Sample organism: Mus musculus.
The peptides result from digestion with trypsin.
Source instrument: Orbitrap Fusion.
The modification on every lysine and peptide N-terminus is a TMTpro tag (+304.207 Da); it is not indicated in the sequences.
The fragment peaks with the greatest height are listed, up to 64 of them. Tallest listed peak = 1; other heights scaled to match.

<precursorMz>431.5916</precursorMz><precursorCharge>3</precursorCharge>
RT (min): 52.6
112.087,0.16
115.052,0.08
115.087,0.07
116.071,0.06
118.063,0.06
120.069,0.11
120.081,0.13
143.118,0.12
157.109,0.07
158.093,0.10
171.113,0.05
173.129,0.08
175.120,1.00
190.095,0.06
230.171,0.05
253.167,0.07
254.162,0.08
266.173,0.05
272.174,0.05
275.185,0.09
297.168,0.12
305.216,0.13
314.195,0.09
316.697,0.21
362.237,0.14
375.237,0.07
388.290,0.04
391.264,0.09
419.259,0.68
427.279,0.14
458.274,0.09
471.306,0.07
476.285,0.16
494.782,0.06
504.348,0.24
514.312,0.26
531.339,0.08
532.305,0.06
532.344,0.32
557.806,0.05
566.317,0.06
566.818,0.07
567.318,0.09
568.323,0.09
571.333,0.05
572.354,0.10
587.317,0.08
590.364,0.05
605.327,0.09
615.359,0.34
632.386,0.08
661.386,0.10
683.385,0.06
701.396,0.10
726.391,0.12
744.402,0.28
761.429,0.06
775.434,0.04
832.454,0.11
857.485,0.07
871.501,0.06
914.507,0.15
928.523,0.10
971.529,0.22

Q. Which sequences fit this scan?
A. GGLETSLRR
Assignment confidence: confident, 99%

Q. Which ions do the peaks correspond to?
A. 112.087 is imm. R-NH3, 143.118 is int GL-CO, 157.109 is y1-H2O, 158.093 is y1-NH3, 171.113 is int GL, 175.120 is y1, 266.173 is y4 2+, 305.216 is intact tag, 314.195 is y2-NH3, 316.697 is y5 2+, 362.237 is b1, 391.264 is a2, 419.259 is b2, 427.279 is y3-NH3, 458.274 is int TSLR, 504.348 is a3, 514.312 is y4-NH3, 531.339 is y4, 532.344 is b3, 615.359 is y5-NH3, 632.386 is y5, 661.386 is b4, 744.402 is y6-NH3, 761.429 is y6, 857.485 is y7-NH3, 914.507 is y8-NH3